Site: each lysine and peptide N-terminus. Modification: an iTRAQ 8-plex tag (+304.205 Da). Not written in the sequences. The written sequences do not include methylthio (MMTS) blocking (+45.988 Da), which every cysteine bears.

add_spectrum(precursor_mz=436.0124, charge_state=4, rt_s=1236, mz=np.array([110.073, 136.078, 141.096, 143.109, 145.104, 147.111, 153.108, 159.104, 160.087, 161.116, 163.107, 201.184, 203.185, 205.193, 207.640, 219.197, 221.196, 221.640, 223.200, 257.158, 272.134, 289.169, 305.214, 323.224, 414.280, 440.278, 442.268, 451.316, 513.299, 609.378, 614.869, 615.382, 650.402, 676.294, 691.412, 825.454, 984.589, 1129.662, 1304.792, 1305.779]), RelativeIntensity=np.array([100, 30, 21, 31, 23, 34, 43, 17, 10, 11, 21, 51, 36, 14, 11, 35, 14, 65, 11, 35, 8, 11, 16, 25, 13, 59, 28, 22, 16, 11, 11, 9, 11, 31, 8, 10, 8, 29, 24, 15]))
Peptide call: HAGSLINHRK
Match confidence: 85%
Lower-ranked matches: something unlisted - 15%
Monoisotopic mass: 1740.0368 Da; Explained intensity: 32%; Bonds covered: 3 of 9; Source protein: Zinc finger protein 646 (ZNF646, O15015); Position in protein: 385-394; Organism: Homo sapiens; Observed mass: 1740.020 Da; Order taken from the database: G3-R9
Identified fragments:
110.073 → imm. H
221.640 → b1++
257.158 → b2++
305.214 → cleaved tag
414.280 → a1
442.268 → b1
451.316 → y1
513.299 → b2
614.869 → y8++
650.402 → y9++

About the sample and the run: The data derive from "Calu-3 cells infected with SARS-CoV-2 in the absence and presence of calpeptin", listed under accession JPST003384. Taxonomy: Homo sapiens. Conditions of this sample: strain: Calu-3; material: cells. Protease for the digest: trypsin. The experiment used TripleTOF 5600 as its mass spectrometer.